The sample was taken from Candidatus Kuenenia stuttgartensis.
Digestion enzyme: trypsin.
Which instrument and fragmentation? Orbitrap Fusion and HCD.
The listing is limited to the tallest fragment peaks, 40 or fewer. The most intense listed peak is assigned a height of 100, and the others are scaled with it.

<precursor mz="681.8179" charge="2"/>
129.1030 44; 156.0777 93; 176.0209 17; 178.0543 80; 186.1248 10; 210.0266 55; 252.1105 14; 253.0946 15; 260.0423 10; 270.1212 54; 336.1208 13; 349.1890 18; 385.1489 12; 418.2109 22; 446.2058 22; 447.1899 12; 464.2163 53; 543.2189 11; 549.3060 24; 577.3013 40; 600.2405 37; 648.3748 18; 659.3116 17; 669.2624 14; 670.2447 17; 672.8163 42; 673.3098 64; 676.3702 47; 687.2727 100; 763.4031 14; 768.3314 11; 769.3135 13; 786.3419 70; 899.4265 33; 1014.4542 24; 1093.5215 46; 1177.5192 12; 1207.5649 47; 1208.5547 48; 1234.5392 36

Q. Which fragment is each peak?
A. y1+ +H = 156.0777; y2+ +N = 270.1212; y3+ +D = 385.1489; y5+ +GT = 543.2189; y6+ +G = 600.2405; y7+ +S = 687.2727; y8+ +V = 786.3419; y9+ +I = 899.4265; y10+ +D = 1014.4542; y11+ +Y = 1177.5192; y12+ +G = 1234.5392; b2+ +KG = 186.1248; b3+ +Y = 349.1890; b4+ +D = 464.2163; b5+ +I = 577.3013; b6+ +V = 676.3702; b7+ +S = 763.4031; b11+ = 1093.5215; b12+ +N = 1207.5649; y2-H2O+ = 252.1105; y2-NH3+ = 253.0946; y7-H2O+ = 669.2624; y7-NH3+ = 670.2447; y8-H2O+ = 768.3314; y8-NH3+ = 769.3135; b4-H2O+ = 446.2058; b4-NH3+ = 447.1899; a5+ = 549.3060; a6+ = 648.3748; p-H2O++ = 672.8163; p-NH3++ = 673.3098; int GYD = 336.1208

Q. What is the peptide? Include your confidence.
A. {"KGYDIVSGGTDNH": "secure"}